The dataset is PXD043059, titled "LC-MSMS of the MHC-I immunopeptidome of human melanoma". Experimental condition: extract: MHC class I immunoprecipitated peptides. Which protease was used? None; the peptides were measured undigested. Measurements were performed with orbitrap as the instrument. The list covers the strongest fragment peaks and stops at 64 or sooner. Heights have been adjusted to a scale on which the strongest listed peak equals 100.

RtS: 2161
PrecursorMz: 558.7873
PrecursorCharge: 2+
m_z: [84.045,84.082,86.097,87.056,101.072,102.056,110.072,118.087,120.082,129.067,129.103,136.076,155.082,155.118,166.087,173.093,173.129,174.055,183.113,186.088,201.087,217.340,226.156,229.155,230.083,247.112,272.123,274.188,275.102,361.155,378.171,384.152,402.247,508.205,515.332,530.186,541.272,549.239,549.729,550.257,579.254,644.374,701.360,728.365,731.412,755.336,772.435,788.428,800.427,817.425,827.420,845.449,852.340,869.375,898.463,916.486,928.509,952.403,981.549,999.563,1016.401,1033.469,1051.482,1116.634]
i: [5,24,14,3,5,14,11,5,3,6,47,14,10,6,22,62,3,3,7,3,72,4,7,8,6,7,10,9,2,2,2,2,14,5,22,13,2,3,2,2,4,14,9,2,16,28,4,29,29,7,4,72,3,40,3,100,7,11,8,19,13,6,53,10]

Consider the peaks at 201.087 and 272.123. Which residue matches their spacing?
The residue matching the gap of 71.036 is alanine (A), residue mass 71.037.

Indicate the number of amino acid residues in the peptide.
11 residues in total.

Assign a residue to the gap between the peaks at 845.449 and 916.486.
gap=71.037; residue=alanine (A); residue mass=71.037

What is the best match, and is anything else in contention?
AEAGGSEIQRV (99%)

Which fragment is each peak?
imm E-H2O at 84.045, imm L/I at 86.097, imm Q at 101.072, imm E at 102.056, y1 at 118.087, internal AG at 129.067, a2 at 173.093, internal AGG at 186.088, b2 at 201.087, b3 at 272.123, y2 at 274.188, y3 at 402.247, y4 at 515.332, y5 at 644.374, y6 at 731.412, y7 at 788.428, y8 at 845.449, y9 at 916.486

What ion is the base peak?
m/z 916.486 = y9; the last 9 residues (AGGSEIQRV), charge 1+.

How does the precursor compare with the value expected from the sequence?
Since the calculated m/z is 558.7858, the error works out to +2.6 ppm.

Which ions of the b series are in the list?
b2 and b3.